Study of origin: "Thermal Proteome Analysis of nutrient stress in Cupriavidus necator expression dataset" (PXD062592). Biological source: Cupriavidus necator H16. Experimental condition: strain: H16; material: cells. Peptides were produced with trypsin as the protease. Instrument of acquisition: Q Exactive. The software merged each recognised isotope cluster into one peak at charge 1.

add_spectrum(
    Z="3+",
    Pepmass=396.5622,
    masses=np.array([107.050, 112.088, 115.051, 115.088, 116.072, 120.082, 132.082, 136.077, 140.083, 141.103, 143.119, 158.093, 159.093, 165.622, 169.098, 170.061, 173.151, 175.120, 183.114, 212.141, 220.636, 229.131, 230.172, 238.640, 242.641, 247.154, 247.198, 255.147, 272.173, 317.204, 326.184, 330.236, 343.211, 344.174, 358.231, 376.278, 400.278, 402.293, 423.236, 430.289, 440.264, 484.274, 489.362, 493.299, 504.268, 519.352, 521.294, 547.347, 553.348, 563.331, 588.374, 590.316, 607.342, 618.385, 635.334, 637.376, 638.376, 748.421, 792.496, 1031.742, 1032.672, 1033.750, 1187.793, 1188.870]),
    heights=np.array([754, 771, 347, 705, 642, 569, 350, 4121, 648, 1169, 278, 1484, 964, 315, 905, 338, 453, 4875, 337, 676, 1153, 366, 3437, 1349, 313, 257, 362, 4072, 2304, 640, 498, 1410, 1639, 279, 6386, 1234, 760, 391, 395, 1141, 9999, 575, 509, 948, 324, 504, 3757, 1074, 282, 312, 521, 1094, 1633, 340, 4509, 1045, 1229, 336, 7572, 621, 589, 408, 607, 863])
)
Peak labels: Imm-R-NH3 at 112.088, Imm-Y at 136.077, internal PA-CO at 141.103, y1-NH3 at 158.093, internal PA at 169.098, y1 at 175.120, y4 2+ at 220.636, intact tag at 230.172, y2-NH3 at 255.147, y2 at 272.173, y3-NH3 at 326.184, a1 at 330.236, y3 at 343.211, b1 at 358.231, y4-NH3 at 423.236, y4 at 440.264, a2 at 493.299, b2-NH3 at 504.268, b2 at 521.294, y5 at 553.348, a3 at 607.342, b3 at 635.334, b4 at 748.421
Candidate: [+229.1629]-QYNLPAPR (prob. 99%)
Modified residues: a TMT 6/10/11-plex tag on the N-terminus | Molecular formula: C51[13C]4H87N14[15N]O14 | Precursor error: -1.2 ppm | Matched intensity: 64% | Bond coverage: 7 of 7 | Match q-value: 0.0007 | Species: Cupriavidus necator | Measured neutral mass: 1186.665 Da | Order taken from the database: none